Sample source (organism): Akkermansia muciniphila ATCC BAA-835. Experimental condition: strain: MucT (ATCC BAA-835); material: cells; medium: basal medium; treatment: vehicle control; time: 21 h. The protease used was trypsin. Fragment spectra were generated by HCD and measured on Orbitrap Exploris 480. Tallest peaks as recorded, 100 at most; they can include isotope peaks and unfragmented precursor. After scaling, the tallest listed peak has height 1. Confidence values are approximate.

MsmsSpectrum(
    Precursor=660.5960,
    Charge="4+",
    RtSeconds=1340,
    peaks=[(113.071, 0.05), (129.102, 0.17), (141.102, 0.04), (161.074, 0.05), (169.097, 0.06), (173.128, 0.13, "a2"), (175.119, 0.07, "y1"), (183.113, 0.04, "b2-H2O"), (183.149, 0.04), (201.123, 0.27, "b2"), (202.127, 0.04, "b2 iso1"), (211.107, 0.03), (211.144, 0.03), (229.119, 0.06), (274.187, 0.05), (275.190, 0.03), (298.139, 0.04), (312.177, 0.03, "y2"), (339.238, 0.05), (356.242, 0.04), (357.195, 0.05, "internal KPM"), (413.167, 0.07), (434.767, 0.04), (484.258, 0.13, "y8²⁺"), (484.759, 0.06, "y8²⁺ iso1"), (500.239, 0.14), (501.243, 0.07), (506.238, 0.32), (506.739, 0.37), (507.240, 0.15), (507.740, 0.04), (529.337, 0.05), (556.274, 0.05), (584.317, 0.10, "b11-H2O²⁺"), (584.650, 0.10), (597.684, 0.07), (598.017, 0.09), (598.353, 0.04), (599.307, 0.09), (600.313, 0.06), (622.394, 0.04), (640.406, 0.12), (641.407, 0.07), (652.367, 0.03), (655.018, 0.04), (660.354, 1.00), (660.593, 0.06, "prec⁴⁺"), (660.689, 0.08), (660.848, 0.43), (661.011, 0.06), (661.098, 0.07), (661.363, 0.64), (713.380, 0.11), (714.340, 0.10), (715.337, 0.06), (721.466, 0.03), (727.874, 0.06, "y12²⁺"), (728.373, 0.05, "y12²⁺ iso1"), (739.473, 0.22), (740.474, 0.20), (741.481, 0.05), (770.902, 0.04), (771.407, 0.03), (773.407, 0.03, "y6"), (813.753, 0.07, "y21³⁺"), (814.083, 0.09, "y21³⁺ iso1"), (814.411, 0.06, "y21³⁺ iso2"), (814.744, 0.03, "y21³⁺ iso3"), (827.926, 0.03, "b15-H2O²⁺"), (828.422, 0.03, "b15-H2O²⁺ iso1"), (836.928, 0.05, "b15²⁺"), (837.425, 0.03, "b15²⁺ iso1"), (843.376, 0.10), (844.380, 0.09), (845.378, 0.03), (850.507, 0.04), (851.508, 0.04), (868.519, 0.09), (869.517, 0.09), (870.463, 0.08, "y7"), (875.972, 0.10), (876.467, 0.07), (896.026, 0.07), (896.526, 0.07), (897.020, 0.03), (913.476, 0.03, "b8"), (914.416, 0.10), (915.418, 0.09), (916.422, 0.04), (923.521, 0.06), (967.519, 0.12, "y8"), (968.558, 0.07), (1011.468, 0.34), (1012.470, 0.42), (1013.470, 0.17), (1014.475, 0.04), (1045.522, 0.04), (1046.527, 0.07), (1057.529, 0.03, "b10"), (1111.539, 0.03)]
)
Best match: SLAERVQESGKPMKMPPLNAYHR, probability 0.99
Mods: none
Chemical formula: C114H187N35O33S2
Mass error: +2.9 ppm
Backbone bonds with an ion: 9 of 22
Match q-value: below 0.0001
From protein: KH domain-containing protein (CXT95_09190, A0A2N8HZ16)
Position in protein: 95-117
Measured neutral mass: 2638.355 Da
Stretches of unproven order: S1-L2, A3-E8, S9-G10, P12-M15, L18-Y21
Looks chimeric with: EVPLKTTVVPAEDVGMHR (3+, m/z 660.02): b2 229.119, y4 500.239, y5 599.307, y6 714.340, y7 843.376, b8 868.519, y8 914.416, y9 1011.468